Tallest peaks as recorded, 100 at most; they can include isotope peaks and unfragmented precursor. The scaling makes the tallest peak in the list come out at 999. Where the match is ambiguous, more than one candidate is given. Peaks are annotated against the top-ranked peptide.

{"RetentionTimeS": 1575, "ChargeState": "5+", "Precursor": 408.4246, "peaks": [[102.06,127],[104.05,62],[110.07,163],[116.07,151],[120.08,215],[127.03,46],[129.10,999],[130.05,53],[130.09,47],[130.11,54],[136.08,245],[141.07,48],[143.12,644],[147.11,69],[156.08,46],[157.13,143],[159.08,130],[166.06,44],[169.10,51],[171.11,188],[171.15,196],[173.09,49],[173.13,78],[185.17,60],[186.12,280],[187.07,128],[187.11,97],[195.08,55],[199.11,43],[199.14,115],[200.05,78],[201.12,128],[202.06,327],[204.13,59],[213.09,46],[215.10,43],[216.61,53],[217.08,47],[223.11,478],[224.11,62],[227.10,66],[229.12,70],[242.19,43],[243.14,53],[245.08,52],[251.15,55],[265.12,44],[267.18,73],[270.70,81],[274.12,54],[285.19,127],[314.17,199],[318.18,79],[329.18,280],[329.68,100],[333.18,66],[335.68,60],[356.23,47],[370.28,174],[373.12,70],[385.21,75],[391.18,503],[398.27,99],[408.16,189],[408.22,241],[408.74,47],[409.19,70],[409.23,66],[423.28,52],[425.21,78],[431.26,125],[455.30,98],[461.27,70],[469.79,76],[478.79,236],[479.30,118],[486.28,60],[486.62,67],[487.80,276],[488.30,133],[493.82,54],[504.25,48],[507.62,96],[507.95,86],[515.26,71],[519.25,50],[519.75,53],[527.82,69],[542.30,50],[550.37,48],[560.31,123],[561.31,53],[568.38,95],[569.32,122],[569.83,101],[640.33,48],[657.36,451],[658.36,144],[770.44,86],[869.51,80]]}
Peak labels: 333.18: y3 +KEG | 461.27: y4 +K | 493.82: y9++ | 550.37: y10++ +L | 199.14: b2 +VV | 314.17: b3 +D | 385.21: b4 +A | 187.07: y2-H2O | 171.15: a2 | 102.06: immonium E | 104.05: immonium M | 136.08: immonium Y
Peptide matches:
1. VVDADEM(+15.99)YLKGKLVKKEG | 90%
Calculated monoisotopic mass: 2037.0816 Da; Explained intensity: 11%; Observed mass: 2037.087 Da
Likely interfering peptide: AVGKVIPELNGK [z=3] - 147.11: y1 | 171.11: b2 | 204.13: y2 | 318.18: y3 | 356.23: b4 | 431.26: y4 | 455.30: b5 | 568.38: b6 | 657.36: y6 | 770.44: y7 | 869.51: y8

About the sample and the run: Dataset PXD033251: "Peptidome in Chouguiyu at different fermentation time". Taxon: Siniperca chuatsi. The sample: material: fermented fish (Chouguiyu); treatment: spontaneous fermentation; time: 8 days fermentation; extract: peptide extract (0.01 M HCl, ethanol deproteinised). The spectra come from peptides that were not subjected to protease digestion. Spectra from Q Exactive HF, fragmentation method HCD.